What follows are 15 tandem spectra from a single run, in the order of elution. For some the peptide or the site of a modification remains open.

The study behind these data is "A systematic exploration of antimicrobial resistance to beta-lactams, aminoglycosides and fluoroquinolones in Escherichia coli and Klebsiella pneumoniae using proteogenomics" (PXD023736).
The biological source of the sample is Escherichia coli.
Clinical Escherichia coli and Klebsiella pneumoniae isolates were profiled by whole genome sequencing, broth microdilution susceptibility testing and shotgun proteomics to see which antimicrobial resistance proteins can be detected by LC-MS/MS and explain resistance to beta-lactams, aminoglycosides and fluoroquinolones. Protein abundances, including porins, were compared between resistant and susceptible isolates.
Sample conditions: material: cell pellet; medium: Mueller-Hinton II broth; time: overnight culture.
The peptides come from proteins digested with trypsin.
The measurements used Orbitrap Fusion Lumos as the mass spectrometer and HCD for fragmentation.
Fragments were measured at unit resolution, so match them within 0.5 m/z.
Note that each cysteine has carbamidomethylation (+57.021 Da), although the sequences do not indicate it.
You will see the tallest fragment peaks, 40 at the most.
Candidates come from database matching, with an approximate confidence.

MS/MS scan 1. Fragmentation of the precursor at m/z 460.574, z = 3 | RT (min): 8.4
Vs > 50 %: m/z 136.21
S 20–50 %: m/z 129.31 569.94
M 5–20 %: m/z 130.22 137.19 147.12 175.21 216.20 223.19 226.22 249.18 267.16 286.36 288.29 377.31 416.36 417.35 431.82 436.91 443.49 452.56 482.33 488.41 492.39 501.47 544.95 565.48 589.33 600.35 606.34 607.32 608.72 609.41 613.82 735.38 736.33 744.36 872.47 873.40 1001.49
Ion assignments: y1 +K (147.12) | y3 +LR (416.36) | y4 +W[+3.9949] (606.34) | y5 +E (735.38) | y6 +H (872.47) | y6(2+) (436.91) | y7 +E (1001.49) | y7(2+) (501.47) | y8(2+) +K (565.48) | y8(3+) (377.31) | y4-NH3 (589.33) | y7-H2O(2+) (492.39) | immonium Y (136.21) | y5 iso1 (736.33)
Sequence: YSKEHEW[+3.9949]LRK, probability 90%
Share of listed intensity explained: 43%; Protein: Glycine cleavage system H protein (gcvH, P0A6U0); Residues: 10-19; Taxon: Escherichia coli; Precursor neutral mass: 1378.700 Da

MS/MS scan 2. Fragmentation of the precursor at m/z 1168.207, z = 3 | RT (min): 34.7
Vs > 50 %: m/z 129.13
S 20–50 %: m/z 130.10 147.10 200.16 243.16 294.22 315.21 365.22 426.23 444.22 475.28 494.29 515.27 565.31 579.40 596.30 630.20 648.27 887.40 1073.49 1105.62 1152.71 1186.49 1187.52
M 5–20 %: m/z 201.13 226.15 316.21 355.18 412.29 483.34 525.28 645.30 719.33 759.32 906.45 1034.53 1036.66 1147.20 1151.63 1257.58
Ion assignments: y1 +K (147.10) | y2 +F (294.22) | y3 +A (365.22) | y4 +E (494.29) | y8(2+) (475.28) | b5 (515.27) | b10 (1152.71) | b20(2+) (1073.49) | y1-H2O (129.13) | b6-H2O or b11-H2O(2+) (596.30)
Sequence: TASRVVYMEN[+0.9840]GHIVEQGDASCFTEPQTEAFK, probability 55%; alternatively TASRVVYMENGHIVEQGDASCFTEPQTEAFK with an M+1 precursor, probability 30%
Protein: Arginine transport ATP-binding protein ArtP (artP, P0AAF8); Residues: 207-237; Taxon: Escherichia coli; Precursor neutral mass: 3501.599 Da

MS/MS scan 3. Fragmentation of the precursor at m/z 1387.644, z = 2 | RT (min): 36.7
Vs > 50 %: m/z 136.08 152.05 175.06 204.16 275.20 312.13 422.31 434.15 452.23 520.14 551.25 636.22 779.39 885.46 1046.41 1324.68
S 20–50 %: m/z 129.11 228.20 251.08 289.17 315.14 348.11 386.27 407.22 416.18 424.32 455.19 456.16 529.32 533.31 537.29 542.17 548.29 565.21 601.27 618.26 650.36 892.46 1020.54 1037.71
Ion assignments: y2 +GK (204.16) | y3 +A (275.20) | y4 +F (422.31) | y5 +E (551.25) | y6 +V (650.36) | y8 +EL (892.46) | y9 +K (1020.54) | b2 +YS (251.08) | b4 +SN (452.23) | b5 +I (565.21) | b6 +A (636.22) | y1-H2O (129.11) | b4-H2O (434.15) | b6-H2O (618.26) | a5 (537.29)
Sequence: YSSNIALM[+15.9949]CGSGCAGAHKELVEFAGK with an M+1 precursor, probability 90%
Share of listed intensity explained: 39%; Protein: Pyruvate dehydrogenase [ubiquinone] (poxB, P07003); Residues: 200-225; Taxon: Escherichia coli; Precursor neutral mass: 2773.273 Da (M+1 peak)

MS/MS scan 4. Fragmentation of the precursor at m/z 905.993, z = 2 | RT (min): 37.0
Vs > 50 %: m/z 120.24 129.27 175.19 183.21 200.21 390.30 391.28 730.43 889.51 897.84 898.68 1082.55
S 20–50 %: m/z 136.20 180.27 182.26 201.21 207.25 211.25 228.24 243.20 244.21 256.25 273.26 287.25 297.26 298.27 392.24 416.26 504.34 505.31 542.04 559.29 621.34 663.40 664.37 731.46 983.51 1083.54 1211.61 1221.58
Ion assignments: y1 +R (175.19) | y9 (983.51) | y10 +V (1082.55) | y10(2+) (542.04) | y11 +E (1211.61) | precursor-NH3(2+) (897.84) | y10 iso1 (1083.54)
Sequence: LTGNTLEVAQ[+0.9840]LHSTLGR, probability 30%
Precursor neutral mass: 1809.971 Da

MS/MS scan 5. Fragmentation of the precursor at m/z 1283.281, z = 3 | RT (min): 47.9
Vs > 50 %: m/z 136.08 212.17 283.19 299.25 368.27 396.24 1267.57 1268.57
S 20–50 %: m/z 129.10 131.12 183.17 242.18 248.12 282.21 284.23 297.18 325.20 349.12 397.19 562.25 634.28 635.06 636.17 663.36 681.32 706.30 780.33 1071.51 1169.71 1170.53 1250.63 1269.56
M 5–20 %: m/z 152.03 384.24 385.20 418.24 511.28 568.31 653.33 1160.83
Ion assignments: none
Sequence: none found
Precursor neutral mass: 3846.821 Da

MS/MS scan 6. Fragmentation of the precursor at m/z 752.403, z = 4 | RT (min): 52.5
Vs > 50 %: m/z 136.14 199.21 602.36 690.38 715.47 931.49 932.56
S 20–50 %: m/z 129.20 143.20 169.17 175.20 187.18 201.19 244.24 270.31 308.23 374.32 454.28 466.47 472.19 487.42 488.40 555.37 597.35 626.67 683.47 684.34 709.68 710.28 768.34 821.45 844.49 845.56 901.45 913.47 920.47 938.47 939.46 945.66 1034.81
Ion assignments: y1 +R (175.20) | y3 +AK (374.32) | y4 +I (487.42) | y4(2+) (244.24) | y5 +D (602.36) | y6 +L (715.47) | y7 +E (844.49) | y8 +S (931.49) | y8(2+) (466.47) | y18(3+) (690.38) | b3 +VAH (308.23) | b5 +EC (597.35) | b6 +I (710.28) | b8 +LD (938.47) | y8-H2O (913.47) | b8-H2O (920.47) | a2 (143.20) | y8 iso1 (932.56)
Sequence: VAHECILDIR[+0.9840]PLKEETGISELDIAKR, probability 20%; alternatively VAHECILDIRPLKEETGISELDIAKR with an M+1 precursor, probability 15%
Precursor neutral mass: 3005.583 Da

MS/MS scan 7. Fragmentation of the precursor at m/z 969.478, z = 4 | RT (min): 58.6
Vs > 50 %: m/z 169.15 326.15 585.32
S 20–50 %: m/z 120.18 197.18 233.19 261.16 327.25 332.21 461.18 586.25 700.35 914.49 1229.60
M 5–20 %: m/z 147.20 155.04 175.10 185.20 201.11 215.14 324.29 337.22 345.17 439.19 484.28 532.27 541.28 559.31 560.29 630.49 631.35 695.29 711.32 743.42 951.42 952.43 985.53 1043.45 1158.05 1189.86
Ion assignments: y1 +K (147.20) | y5 (559.31) | y6 +A (630.49) | y7 +L (743.42) | y22(2+) (1189.86) | b2 +FL (261.16) | b3 +A (332.21) | b4 +E (461.18) | y4-H2O (484.28) | y5-H2O (541.28) | a2 (233.19) | immonium F (120.18)
Sequence: FLAETDQGPVPVEITAVEDDHVVVDGNHM[+15.9949]LAGQNLK with an M+1 precursor, probability 40%; alternatively FLAETDQGPVPVEITAVEDDHVVVDGN[+0.9840]HM[+15.9949]LAGQNLK, probability 10%
Precursor neutral mass: 3873.883 Da (M+1 peak)

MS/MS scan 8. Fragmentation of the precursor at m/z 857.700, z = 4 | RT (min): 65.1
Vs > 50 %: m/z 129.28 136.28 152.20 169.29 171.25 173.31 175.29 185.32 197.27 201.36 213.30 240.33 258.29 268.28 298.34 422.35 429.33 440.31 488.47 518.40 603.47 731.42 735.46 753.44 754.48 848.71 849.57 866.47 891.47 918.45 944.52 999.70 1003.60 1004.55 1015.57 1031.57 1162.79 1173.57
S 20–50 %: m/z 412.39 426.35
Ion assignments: y1 +R (175.29) | y4 +LTV (488.47) | y5 +D (603.47) | y6 +Q (731.42) | y8 +NV (944.52) | y9 +A (1015.57) | y18(2+) (999.70) | b8 (891.47) | b9 +L (1004.55) | immonium Y (136.28)
Sequence: EADKLGYNLVVLDSQNN[+0.9840]PAKELANVQDLTVR, probability 25%; alternatively EADKLGYNLVVLDSQN[+0.9840]NPAKELANVQDLTVR, probability 25%; alternatively EADKLGYNLVVLDSQNNPAKELANVQDLTVR with an M+1 precursor, probability 20%; alternatively EADKLGYNLVVLDSQ[+0.9840]NNPAKELANVQDLTVR, probability 10%
Protein: Ribose import binding protein RbsB (rbsB, P02925); Residues: 51-81; Taxon: Escherichia coli; Precursor neutral mass: 3426.771 Da

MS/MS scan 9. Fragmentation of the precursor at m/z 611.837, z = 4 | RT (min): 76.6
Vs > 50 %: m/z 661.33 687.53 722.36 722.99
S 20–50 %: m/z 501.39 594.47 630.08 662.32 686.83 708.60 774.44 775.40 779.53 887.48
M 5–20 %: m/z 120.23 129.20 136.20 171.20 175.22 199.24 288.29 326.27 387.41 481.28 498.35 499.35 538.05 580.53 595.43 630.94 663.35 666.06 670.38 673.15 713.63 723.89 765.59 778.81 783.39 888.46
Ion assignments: y1 +R (175.22) | y2 +I (288.29) | y3 +V (387.41) | y4 +N (501.39) | y5 +C (661.33) | y6 +I (774.44) | y7 +L (887.48) | b2 +LG (171.20) | b6 (670.38) | b7 +I (783.39) | b10(2+) +PHG (538.05) | b11(2+) +L (594.47) | b12(2+) +A (630.08) | b13(2+) +N[+0.9840] (687.53) | b14(2+) +A (722.99) | b15(2+) +L (779.53) | y5 iso1 (662.32) | y6 iso1 (775.40) | y7 iso1 (888.46)
Sequence: LGSQFHIPHGLAN[+0.9840]ALLICNVIR, probability 50%; alternatively LGSQFHIPHGLANALLICNVIR with an M+1 precursor, probability 30%; alternatively LGSQFHIPHGLANALLICN[+0.9840]VIR, probability 5%
Protein: Bifunctional aldehyde-alcohol dehydrogenase AdhE (adhE, P0A9Q8); Residues: 729-750; Taxon: Escherichia coli; Precursor neutral mass: 2443.319 Da

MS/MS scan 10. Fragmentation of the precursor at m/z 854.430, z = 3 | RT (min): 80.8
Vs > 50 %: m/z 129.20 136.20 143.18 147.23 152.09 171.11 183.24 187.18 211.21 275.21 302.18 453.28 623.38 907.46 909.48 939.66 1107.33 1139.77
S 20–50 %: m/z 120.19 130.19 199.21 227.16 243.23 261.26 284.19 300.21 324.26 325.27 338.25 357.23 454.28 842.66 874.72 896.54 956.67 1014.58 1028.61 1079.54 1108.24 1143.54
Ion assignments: y1 +K (147.23) | y3 +GA (275.21) | y9 (1028.61) | y15(2+) (874.72) | b2 +LG (171.11) | b3 +I (284.19) | y1-H2O (129.20) | a2 (143.18) | y10 or b20(2+) (1143.54)
Sequence: LGIGEDVEEM[+15.9949]LQSDLRLELEGAK with an M+1 precursor, probability 45%; alternatively LGIGEDVEEM[+15.9949]LQ[+0.9840]SDLRLELEGAK, probability 40%
Protein: Bacterioferritin (Z4695, A0A9Q6Z9Z5); Residues: 77-99; Taxon: Escherichia coli; Precursor neutral mass: 2560.268 Da (M+1 peak)

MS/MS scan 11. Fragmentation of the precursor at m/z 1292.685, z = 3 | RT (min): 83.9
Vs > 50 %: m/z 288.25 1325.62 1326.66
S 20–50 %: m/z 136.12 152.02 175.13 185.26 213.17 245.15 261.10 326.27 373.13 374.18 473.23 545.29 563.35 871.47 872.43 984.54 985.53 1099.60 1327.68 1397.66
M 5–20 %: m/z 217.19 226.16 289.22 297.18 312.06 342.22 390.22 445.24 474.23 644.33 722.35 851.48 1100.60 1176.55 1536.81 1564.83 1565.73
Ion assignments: y1 +R (175.13) | y2 +L (288.25) | y4 +AD (474.23) | y5 +A (545.29) | y6 +V (644.33) | y9 +GGI (871.47) | y10 +I (984.54) | y13 +PED (1325.62) | b2 +IV (213.17) | b3 +I (326.27) | b16 (1564.83) | b23(2+) (1176.55) | a16 (1536.81) | y11 or b11 (1099.60) | y9 iso1 (872.43) | y13 iso1 (1326.66) | b16 iso1 (1565.73)
Sequence: IVIDSGVDSGRPIGVVPFQW[+3.9949]AGPGAAPEDIGGIVAADLR, probability 30%
Precursor neutral mass: 3875.033 Da

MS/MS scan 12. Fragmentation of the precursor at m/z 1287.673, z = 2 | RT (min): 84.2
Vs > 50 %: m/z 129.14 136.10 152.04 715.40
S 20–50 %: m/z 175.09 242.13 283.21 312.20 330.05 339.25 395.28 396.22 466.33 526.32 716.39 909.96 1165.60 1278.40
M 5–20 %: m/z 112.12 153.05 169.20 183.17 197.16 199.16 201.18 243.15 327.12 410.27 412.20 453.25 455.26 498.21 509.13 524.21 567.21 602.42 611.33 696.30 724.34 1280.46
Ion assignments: y3 +EW[+3.9949]K (466.33) | y4 +T (567.21) | y11 (1280.46) | b6 (526.32) | y1-H2O (129.14) | b5-H2O (395.28) | b5-NH3 (396.22) | b6-NH3 (509.13) | a6 (498.21) | precursor-H2O(2+) (1278.40)
Sequence: SGGNPLQNVLGSLGGLQSSIQTEW[+3.9949]K, probability 30%
Precursor neutral mass: 2573.331 Da

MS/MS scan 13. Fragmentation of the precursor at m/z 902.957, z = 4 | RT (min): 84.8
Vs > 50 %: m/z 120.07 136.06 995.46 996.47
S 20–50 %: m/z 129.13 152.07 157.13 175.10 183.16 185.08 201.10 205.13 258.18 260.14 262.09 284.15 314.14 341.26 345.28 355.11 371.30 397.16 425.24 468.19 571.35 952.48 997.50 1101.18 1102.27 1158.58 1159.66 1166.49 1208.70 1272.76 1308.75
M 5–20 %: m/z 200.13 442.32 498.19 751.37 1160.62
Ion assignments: y1 +R (175.10) | y3 +AV (345.28) | y6 +TW[+3.9949]D (751.37) | y8 +PF (995.46) | y9 +Y (1158.58) | y18(2+) (1101.18) | y21(2+) +EIT (1272.76) | b2 +FG (205.13) | b3 +G (262.09) | b4 +Y (425.24) | y1-H2O (157.13) | y4-H2O (442.32) | a4 (397.16) | a5 (468.19) | a12 (1166.49) | y8(2+) or b10(2+) (498.19) | immonium F (120.07) | immonium Y (136.06) | y8 iso1 (996.47)
Sequence: FGGYAQSGLLAEITPDKAFQDKLYPFTW[+3.9949]DAVR, probability 40%
Precursor neutral mass: 3607.799 Da

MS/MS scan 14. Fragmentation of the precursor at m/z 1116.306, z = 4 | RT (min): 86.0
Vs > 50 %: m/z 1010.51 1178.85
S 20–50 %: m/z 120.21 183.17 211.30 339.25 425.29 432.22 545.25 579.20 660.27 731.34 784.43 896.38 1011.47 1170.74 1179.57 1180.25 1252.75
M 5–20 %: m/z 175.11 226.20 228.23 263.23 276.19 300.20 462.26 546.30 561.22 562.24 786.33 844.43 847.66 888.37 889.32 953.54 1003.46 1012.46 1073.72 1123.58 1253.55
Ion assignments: y1 +R (175.11) | y2 +T (276.19) | y4 +GE (462.26) | y7 +GHK (784.43) | y9 +PE (1010.51) | y10 +L (1123.58) | y17(2+) (953.54) | y21(2+) (1178.85) | y22(2+) +F (1252.75) | b4 (432.22) | b5 +M[+15.9949] (579.20) | b8 +PIV (888.37) | b9 +D (1003.46) | b3-NH3 (300.20) | b5-H2O (561.22) | y16(2+) or y8-NH3 (896.38) | immonium F (120.21) | y9 iso1 (1011.47)
Sequence: TTNDM[+15.9949]PIVDPQGFDALNLFPLQINPHFTN[+0.9840]ALPEGHKGETR, probability 45%; alternatively TTNDM[+15.9949]PIVDPQGFDALNLFPLQIN[+0.9840]PHFTNALPEGHKGETR, probability 25%; alternatively TTNDM[+15.9949]PIVDPQGFDALNLFPLQINPHFTNALPEGHKGETR with an M+1 precursor, probability 5%
Precursor neutral mass: 4461.195 Da

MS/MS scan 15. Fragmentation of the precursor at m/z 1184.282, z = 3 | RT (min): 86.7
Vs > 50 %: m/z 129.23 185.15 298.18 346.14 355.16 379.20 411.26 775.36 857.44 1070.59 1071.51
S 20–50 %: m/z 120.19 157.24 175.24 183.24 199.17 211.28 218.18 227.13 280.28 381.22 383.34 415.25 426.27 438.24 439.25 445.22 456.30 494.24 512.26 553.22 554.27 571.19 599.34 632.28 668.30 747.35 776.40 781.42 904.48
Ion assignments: y2 +AK (218.18) | y6 (632.28) | y7 +D (747.35) | y10 +PLI (1070.59) | b2 +SP (185.15) | b3 +L (298.18) | b4 +L (411.26) | b5 +T (512.26) | y10 iso1 (1071.51)
Sequence: SPLLTPEKAIELLGTM[+15.9949]QGGYN[+0.9840]IHPLIDALDDAK, probability 45%; alternatively SPLLTPEKAIELLGTM[+15.9949]QGGYNIHPLIDALDDAK with an M+1 precursor, probability 20%; alternatively SPLLTPEKAIELLGTM[+15.9949]Q[+0.9840]GGYNIHPLIDALDDAK, probability 15%
Precursor neutral mass: 3549.824 Da